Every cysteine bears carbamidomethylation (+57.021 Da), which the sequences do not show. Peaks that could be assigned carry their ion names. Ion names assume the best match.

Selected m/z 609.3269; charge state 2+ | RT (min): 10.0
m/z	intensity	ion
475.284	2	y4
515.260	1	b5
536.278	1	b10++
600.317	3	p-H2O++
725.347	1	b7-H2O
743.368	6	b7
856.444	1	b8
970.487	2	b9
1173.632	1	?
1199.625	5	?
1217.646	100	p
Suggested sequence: RGATEIDLNTK
Confidence: 90%
Mods: none
Chemical formula: C50H88N16O19
Calculated monoisotopic mass: 1216.6412 Da
Error: -1.6 ppm
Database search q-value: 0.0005
Source protein: Probable ATP-dependent permease (ADP1, P25371)
Neutral mass: 1216.639 Da

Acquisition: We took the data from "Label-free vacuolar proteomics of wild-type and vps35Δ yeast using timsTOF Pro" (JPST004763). Material from Saccharomyces cerevisiae was analysed. Conditions of this sample: strain: BY4741; material: isolated vacuoles; genotype: wild type; time: stationary phase. enzyme=trypsin. Data were collected on timsTOF Pro.